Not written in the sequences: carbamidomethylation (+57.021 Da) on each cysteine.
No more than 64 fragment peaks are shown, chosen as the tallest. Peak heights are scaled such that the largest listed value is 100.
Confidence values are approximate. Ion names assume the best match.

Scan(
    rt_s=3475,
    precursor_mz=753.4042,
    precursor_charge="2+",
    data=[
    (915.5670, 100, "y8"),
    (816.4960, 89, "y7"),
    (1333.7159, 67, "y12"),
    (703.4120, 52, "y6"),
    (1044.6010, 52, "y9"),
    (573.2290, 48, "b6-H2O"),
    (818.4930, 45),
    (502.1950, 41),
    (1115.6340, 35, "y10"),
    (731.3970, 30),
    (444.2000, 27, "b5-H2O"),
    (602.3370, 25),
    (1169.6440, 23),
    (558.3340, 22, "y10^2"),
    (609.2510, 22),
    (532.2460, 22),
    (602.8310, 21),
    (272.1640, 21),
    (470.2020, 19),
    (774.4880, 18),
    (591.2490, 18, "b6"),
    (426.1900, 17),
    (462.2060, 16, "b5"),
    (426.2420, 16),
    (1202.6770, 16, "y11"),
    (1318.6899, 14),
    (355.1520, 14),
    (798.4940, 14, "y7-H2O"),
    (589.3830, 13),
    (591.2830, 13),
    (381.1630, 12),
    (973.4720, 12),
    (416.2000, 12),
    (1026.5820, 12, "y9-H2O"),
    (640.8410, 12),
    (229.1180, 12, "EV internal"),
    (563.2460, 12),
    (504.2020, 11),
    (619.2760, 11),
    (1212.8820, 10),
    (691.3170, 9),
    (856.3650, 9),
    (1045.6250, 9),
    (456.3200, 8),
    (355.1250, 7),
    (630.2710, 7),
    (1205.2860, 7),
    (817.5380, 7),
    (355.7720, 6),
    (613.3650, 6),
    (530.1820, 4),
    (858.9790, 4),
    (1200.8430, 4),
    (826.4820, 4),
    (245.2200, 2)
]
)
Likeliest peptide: ATMSAEVLDALTKR, near certain
Molecular formula: C63H112N18O22S
Calculated mass: 1504.7919 Da
Matched intensity: 51%
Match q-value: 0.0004
Neutral mass: 1504.794 Da
Order not shown by the fragments: A1-T2, D9-R14

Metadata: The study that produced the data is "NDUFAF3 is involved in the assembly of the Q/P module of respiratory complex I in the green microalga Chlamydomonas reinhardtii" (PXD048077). Material from Chlamydomonas reinhardtii was analysed. Sample conditions: material: purified mitochondria; extract: immunoprecipitation eluate. Proteolysis: trypsin. Data acquired on Q Exactive.